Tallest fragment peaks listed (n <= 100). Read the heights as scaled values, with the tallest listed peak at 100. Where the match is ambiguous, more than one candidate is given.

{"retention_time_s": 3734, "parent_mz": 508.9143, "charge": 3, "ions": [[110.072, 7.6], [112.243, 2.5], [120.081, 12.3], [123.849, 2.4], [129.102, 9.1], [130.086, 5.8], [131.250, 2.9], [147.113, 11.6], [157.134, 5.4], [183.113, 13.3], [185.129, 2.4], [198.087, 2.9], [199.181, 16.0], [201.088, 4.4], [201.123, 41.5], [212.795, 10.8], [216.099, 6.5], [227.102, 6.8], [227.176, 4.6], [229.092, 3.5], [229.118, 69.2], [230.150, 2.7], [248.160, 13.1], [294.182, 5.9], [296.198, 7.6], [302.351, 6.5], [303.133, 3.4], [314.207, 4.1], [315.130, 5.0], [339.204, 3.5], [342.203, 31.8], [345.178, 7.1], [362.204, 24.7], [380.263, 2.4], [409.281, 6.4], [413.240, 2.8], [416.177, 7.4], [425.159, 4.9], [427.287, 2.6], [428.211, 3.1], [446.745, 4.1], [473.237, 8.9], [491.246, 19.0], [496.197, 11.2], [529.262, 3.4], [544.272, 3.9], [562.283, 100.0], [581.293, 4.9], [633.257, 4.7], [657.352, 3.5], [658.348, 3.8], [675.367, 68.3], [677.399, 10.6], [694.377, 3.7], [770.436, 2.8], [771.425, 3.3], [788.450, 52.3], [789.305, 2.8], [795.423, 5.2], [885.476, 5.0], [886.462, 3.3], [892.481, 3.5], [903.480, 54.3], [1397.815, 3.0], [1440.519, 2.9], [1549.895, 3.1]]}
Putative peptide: (fo)-VC(cam)HAHPTLSEAFK
Conf.: 0.35
Lower-ranked matches: something unlisted - 0.65
Peak identities:
mz,ion
183.113,y3(2+)
120.081,imm. F
147.113,y1
496.197,b4
129.102,y1-18
110.072,imm. H
294.182,y2
130.086,y1-17
795.423,y7
425.159,b3
581.293,y5
633.257,b5
446.745,y8(2+)
694.377,y6
892.481,y8

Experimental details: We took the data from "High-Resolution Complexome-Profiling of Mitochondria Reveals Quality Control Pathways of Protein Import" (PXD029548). Organism(s): Saccharomyces cerevisiae. Mitochondria (1 mg) isolated by differential centrifugation, solubilised in 1% digitonin, separated by blue native gradient PAGE, cryo-sliced (300 µm); slices digested and analysed by LC-MS/MS on an Orbitrap Exploris 480. Recorded for this sample: material: isolated mitochondria; extract: digitonin-solubilised protein complexes, blue native gel slice; fraction: gel slice 113. Digestion was done with trypsin. Instrument for these spectra: Orbitrap Exploris 480.